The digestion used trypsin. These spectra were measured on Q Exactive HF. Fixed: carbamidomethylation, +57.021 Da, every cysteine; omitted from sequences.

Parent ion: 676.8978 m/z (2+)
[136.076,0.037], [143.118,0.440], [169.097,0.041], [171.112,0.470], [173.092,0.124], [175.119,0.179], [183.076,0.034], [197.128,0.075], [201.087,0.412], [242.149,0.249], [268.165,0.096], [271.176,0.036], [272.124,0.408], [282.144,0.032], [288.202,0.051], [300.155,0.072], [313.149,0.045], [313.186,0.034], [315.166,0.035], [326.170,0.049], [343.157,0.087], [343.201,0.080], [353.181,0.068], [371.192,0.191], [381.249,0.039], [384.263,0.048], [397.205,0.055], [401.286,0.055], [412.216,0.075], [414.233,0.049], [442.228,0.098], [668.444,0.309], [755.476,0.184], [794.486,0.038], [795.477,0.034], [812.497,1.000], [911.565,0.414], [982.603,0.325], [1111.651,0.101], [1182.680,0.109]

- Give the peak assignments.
  143.118 is a2; 169.097 is PA internal; 171.112 is b2; 173.092 is AE-28 internal; 175.119 is y1; 183.076 is AE-18 internal; 201.087 is AE internal; 242.149 is b3; 268.165 is PAV internal; 271.176 is y2-17; 272.124 is AEA internal; 282.144 is VAE-18 internal; 288.202 is y2; 300.155 is VAE internal; 313.149 is GSPA internal; 315.166 is AVGS internal; 353.181 is b4-18; 371.192 is b4; 381.249 is PAVI internal; 384.263 is y3-17; 401.286 is y3; 414.233 is a5; 442.228 is b5; 668.444 is y6; 755.476 is y7; 794.486 is y8-18; 795.477 is y8-17; 812.497 is y8; 911.565 is y9; 982.603 is y10; 1111.651 is y11; 1182.680 is y12

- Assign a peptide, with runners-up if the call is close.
  AVAEAVGSPAVIIR [99%]

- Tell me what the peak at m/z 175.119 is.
  m/z 175.119, ion y1, the last residue (R), charge 1+.